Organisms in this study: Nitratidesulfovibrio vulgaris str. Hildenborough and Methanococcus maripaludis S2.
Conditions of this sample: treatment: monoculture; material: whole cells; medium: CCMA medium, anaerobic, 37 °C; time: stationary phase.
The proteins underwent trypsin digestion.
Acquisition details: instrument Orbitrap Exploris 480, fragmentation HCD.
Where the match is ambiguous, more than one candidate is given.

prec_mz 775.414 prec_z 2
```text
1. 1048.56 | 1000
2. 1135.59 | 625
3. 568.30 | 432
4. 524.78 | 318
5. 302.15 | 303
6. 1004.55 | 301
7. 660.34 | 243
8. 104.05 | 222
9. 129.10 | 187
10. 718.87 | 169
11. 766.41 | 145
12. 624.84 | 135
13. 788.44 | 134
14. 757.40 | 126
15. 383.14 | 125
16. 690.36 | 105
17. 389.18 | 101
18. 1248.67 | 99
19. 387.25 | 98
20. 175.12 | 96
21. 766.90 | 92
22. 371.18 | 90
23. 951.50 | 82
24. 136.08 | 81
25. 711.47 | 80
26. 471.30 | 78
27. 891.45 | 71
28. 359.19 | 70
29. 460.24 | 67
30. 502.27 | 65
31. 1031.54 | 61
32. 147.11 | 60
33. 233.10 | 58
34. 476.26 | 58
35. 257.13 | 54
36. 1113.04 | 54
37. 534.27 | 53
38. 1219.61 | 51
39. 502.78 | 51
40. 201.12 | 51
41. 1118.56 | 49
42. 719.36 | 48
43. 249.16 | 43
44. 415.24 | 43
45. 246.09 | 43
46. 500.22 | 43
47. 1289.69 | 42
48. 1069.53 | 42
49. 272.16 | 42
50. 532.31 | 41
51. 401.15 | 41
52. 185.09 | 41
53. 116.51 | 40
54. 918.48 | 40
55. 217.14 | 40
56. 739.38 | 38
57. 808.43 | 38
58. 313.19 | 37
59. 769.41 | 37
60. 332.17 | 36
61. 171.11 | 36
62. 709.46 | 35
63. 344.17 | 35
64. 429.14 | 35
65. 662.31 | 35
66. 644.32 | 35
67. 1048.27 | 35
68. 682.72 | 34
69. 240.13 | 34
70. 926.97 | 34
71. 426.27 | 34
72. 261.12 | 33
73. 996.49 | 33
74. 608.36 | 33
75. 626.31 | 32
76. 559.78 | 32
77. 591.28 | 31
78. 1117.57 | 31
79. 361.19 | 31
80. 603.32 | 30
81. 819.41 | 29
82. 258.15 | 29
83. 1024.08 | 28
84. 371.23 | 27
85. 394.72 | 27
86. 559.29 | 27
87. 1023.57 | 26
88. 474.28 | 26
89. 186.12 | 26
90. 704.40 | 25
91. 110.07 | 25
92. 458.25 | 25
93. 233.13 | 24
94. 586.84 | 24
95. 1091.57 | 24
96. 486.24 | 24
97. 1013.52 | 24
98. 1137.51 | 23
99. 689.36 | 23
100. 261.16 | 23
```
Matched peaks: y1 175.12, y5 603.32, y6 660.34, y7 788.44, y7²⁺ 394.72, y8 951.50, y8²⁺ 476.26, y9 1048.56, y9²⁺ 524.78, y10 1135.59, y10²⁺ 568.30, y11 1248.67, y11²⁺ 624.84, y12²⁺ 690.36, y13²⁺ 718.87, b2 171.11, b3 302.15, b4 415.24, b5 502.27, y10-NH3 1118.56, y10-H2O²⁺ 559.29, y10-NH3²⁺ 559.78, a4 387.25, parent-H2O²⁺ 766.41, parent-NH3²⁺ 766.90, SP internal 185.09, KG internal 186.12, IS internal 201.12, PY-CO internal 233.13, PY internal 261.12, MIS internal 332.17, imm(M) 104.05, imm(Y) 136.08
Proposed sequence: LGMISPYKGNNTVR (99%)
Monoisotopic mass: 1548.8082 Da | Bond coverage: 10 of 13 | Taxon: Methanococcus maripaludis | Neutral mass: 1548.813 Da